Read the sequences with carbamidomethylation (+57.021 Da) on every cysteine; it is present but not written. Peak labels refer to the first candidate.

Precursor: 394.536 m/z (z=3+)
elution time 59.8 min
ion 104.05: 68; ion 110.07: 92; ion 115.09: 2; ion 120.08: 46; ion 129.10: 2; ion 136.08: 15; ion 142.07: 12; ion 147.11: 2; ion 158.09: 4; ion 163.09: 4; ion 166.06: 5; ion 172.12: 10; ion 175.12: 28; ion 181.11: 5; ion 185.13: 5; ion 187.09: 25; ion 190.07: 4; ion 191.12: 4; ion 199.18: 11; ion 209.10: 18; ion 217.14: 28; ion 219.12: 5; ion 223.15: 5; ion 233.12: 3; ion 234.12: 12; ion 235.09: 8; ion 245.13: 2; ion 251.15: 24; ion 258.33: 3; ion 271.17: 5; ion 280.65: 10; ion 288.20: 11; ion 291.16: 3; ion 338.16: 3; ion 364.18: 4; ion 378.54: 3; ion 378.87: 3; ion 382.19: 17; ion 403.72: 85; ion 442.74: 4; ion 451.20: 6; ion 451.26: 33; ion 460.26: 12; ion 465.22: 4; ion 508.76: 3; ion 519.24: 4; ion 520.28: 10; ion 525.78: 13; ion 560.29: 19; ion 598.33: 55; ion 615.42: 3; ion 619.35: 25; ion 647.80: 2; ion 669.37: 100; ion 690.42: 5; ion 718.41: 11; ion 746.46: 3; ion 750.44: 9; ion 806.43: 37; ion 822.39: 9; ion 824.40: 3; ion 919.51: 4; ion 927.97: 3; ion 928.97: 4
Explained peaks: 175.12 -> y1 | 288.20 -> y2 | 451.26 -> y3 | 598.33 -> y4 | 669.37 -> y5 | 806.43 -> y6 | 403.72 -> y6^2+ | 919.51 -> y7 | 460.26 -> y7^2+ | 525.78 -> y8^2+ | 158.09 -> y1-NH3 | 271.17 -> y2-NH3 | 235.09 -> a2 | 181.11 -> internal HA-CO | 209.10 -> internal HA | 217.14 -> internal ML-CO | 223.15 -> internal LH-CO | 245.13 -> internal ML | 251.15 -> internal LH | 382.19 -> internal MLH | 519.24 -> internal HAFY | 104.05 -> imm. M | 110.07 -> imm. H | 120.08 -> imm. F | 136.08 -> imm. Y
Assignment: MMLHAFYLR
Estimated probability: 0.99
Next best: nothing close
Modifications: none
Chemical formula: C55H84N14O11S2
Calculated mass: 1180.5885 Da
Source protein: RNA pseudouridylate synthase domain-containing protein 1 (RPUSD1, Q9UJJ7)
Location: 206-214
Order taken from the database: none

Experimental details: The sample derives from Homo sapiens. The sample: extract: whole proteome; method: triplex SILAC (light/medium/heavy), basic reversed-phase fractionation, Q Exactive; silac mix: light lenalidomide 1 uM, medium lenalidomide 10 uM, heavy DMSO; fraction: 06. The digestion used trypsin. Method used for fragmentation: HCD.